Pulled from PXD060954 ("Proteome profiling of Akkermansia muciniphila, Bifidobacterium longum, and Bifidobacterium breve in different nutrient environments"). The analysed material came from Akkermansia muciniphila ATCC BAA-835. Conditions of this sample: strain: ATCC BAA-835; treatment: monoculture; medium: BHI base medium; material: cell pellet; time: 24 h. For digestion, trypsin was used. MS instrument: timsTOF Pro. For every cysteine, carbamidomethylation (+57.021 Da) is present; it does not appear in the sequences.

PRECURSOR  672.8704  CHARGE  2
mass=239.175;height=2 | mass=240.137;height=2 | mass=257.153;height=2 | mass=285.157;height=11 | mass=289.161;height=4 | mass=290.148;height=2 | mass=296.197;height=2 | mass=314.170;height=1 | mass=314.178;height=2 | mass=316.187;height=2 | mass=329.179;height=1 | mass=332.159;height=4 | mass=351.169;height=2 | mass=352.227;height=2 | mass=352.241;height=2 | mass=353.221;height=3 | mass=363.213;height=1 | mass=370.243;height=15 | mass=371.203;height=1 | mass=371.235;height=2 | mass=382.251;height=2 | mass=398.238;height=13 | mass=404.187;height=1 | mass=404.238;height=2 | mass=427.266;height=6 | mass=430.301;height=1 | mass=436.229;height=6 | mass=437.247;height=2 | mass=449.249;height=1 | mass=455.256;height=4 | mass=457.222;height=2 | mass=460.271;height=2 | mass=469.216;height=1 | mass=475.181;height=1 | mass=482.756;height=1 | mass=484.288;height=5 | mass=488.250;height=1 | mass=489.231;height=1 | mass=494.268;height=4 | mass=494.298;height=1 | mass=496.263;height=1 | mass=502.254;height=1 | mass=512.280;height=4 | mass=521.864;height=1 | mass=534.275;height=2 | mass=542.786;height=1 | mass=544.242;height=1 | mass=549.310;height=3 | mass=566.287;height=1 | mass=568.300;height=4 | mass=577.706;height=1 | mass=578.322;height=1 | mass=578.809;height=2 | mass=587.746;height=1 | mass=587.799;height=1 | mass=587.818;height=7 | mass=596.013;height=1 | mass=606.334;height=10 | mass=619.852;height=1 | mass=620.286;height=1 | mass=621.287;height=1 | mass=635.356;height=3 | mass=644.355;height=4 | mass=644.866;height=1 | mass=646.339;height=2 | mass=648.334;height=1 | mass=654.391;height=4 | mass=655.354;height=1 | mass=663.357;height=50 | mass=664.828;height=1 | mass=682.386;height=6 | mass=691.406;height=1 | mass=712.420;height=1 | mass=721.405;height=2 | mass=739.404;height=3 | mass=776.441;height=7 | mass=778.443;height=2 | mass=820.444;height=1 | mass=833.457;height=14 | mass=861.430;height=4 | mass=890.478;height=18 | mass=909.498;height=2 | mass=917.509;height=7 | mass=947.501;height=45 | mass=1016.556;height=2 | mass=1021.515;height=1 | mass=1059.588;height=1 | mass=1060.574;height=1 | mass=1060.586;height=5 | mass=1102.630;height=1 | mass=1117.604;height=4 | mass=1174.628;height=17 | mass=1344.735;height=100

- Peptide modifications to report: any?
  No modifications to list.

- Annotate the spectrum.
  {"289.161": "y3 +GGR", "436.229": "y4 +F", "549.310": "y5 +L", "606.334": "y6 +G", "663.357": "y7 +G", "776.441": "y8 +L", "833.457": "y9 +G", "890.478": "y10 +G", "947.501": "y11 +G", "1060.586": "y12 +L", "1117.604": "y13 +G", "1174.628": "y14 +G", "587.818": "y14²⁺", "644.355": "y15²⁺ +L", "285.157": "b4", "398.238": "b5 +L", "455.256": "b6 +G", "512.280": "b7 +G", "682.386": "b9 +GL", "739.404": "b10 +G", "909.498": "b12 +GL", "646.339": "y7-NH3", "437.247": "b6-H2O", "494.268": "b7-H2O", "721.405": "b10-H2O", "370.243": "a5", "427.266": "a6", "484.288": "a7", "654.391": "a9", "1344.735": "precursor"}

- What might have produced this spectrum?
  GLGGLGGGLGGLFGGR (secure)

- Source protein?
  Signal recognition particle protein (ffh, B2UPS9), residues 463 to 478.